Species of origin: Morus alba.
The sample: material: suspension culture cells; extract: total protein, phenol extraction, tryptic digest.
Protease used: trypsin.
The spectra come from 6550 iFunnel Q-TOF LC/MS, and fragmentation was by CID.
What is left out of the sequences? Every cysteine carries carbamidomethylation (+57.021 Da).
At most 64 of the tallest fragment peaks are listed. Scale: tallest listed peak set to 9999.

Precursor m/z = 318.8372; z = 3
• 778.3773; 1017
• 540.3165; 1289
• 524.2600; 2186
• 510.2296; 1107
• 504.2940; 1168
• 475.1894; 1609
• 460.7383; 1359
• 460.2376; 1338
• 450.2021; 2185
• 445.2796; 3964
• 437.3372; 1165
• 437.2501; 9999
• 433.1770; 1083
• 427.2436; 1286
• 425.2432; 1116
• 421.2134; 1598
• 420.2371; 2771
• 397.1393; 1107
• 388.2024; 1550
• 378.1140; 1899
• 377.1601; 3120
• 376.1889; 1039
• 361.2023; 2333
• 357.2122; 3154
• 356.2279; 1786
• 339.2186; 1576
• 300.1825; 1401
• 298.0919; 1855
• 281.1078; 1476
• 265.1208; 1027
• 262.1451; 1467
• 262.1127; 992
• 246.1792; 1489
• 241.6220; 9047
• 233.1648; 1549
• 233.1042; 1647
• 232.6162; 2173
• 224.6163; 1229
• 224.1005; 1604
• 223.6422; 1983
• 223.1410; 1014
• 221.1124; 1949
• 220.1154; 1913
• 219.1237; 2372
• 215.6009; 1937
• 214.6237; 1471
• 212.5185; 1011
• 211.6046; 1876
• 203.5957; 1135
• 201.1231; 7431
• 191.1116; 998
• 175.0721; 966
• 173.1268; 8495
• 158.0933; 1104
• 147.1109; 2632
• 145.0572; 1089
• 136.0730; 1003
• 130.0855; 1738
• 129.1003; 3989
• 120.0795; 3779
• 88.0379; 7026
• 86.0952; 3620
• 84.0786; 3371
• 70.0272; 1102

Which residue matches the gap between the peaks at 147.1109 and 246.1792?
Delta = 99.0683; match: valine (V) (residue mass 99.0684).

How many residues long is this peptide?
9 residues long.

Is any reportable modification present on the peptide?
Nope.

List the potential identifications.
DSHGIAQVK
Estimated confidence: 98%
Next best: none

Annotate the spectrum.
88.0379 is a1, 129.1003 is y1-18, 445.2796 is y4, 86.0952 is Imm-L/I, 357.2122 is y3-17, 420.2371 is y8^2, 147.1109 is y1, 356.2279 is y3-18, 130.0855 is y1-17, 246.1792 is y2, 214.6237 is y4-17^2, 397.1393 is b4, 510.2296 is b5, 223.1410 is y4^2, 175.0721 is a2

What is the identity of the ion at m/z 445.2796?
The peak at m/z 445.2796 is assigned to y4, which represents the last 4 residues (AQVK), charge 1+.

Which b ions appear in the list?
b4 and b5.